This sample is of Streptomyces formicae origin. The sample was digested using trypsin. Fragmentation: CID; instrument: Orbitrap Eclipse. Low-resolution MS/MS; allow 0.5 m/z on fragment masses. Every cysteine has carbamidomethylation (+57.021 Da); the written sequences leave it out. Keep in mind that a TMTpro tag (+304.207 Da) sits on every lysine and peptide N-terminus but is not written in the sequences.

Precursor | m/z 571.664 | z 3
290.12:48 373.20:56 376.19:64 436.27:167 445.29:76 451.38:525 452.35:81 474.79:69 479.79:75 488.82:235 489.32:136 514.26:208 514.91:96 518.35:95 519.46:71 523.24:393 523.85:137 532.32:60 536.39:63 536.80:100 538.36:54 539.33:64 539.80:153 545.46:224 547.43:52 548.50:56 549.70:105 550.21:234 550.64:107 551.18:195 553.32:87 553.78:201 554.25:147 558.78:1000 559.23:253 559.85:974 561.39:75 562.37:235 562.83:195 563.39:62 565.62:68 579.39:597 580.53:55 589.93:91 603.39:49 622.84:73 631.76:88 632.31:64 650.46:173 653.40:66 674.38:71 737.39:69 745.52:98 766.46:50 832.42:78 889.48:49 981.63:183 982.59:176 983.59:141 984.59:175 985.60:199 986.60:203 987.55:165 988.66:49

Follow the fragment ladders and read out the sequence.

Neutral mass 1711.970 Da (precursor m/z 571.664, 3+).

The y series is read from the C-terminus and starts from water plus a proton (19.018):
y1 451.38: +432.36 = K(+304.21)
y2 579.39: +128.01 = Q
y3 650.46: +71.07 = A
y4 737.39: +86.93 = S
Remaining mass between the last y ion and MH+: 975.59 = a gap of unknown composition

b ladder, starting at 1.007 for a proton, read from the N-terminus:
b? 603.39: +602.38 = a gap of unknown composition
b? 674.38: +70.99 = A
b? 745.52: +71.14 = A
b? 832.42: +86.90 = S
b? 889.48: +57.06 = G

Joining the ladders at b 889.48 and y 737.39: 87.11 = S

What the steps support is [gap 602.38]AASGSSAQK; they leave the rest open.

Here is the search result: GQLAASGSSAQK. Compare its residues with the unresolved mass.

- (tmtpro)-GQL: calculated 602.371, observed 602.38
Its calculated mass is 1711.971 Da, and the precursor gives 1711.970.

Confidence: almost certain
Identified fragments:
436.27: b(7)-H2O++
445.29: b(7)++
451.38: y(1)
452.35: y(1) iso1
488.82: b(8)++
523.24: b(9)-H2O++
532.32: b(9)++
558.78: b(10)-H2O++
561.39: y(2)-H2O
562.37: y(2)-NH3
579.39: y(2)
580.53: y(2) iso1
603.39: b(3)
631.76: b(11)++
650.46: y(3)
674.38: b(4)
737.39: y(4)
745.52: b(5)
832.42: b(6)
889.48: b(7)